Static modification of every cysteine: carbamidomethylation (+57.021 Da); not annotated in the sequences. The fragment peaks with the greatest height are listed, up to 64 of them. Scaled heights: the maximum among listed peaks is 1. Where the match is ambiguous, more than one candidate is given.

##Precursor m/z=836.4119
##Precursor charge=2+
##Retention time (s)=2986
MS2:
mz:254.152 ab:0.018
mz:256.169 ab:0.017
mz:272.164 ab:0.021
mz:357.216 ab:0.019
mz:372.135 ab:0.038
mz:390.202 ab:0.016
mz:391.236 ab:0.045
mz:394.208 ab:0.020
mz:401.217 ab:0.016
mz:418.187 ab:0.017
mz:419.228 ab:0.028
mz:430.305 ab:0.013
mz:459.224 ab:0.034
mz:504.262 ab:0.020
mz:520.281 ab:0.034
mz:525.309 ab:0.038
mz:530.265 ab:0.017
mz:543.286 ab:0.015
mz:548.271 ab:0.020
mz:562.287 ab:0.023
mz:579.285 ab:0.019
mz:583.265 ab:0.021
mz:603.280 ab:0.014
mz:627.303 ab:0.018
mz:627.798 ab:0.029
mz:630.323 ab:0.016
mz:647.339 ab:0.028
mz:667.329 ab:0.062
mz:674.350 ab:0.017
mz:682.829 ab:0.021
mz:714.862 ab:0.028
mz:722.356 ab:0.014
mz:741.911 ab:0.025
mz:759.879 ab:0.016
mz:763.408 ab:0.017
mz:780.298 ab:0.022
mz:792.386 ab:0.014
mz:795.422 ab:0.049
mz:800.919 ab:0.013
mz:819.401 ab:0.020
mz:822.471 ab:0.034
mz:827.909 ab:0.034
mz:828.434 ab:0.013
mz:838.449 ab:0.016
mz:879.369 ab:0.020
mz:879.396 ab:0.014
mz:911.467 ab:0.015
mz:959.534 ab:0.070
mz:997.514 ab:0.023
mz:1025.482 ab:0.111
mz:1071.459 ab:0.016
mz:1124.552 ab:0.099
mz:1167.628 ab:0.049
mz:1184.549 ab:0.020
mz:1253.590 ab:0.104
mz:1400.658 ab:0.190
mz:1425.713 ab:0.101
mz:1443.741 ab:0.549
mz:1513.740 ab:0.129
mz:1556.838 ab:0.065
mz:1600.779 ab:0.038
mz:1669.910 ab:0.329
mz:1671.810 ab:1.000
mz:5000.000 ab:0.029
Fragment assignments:
m/z 1671.810: prec+
m/z 1400.658: y11+
m/z 1513.740: y12+
m/z 1025.482: y8+
m/z 1253.590: y10+
m/z 1124.552: y9+
m/z 667.329: y5+
m/z 795.422: y6+
m/z 391.236: a4+
m/z 1600.779: y13+
m/z 647.339: b6+
m/z 419.228: b4+
m/z 272.164: b3+
m/z 548.271: b5+
m/z 504.262: y4+
m/z 357.216: y3-H2O+
m/z 254.152: b3-H2O+
m/z 627.303: y10++
m/z 530.265: b5-H2O+
m/z 390.202: LFE internal
m/z 401.217: b4-H2O+
m/z 792.386: y13-NH3++
Best hit: ASLFEVDDKYEEVK (confidence 0.99)
Elemental formula: C75H114N16O27
Calculated mass: 1670.8039 Da
Explained intensity: 52%
Order taken from the database: E11-K14

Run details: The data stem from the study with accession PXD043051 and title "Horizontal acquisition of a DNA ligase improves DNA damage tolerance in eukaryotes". The sample material stems from Adineta vaga. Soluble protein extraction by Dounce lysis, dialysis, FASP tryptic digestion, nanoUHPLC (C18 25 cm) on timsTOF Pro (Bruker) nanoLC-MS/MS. The sample: material: whole animal soluble protein extract. The proteins were cleaved with trypsin. The mass spectrometer used for acquisition was timsTOF Pro.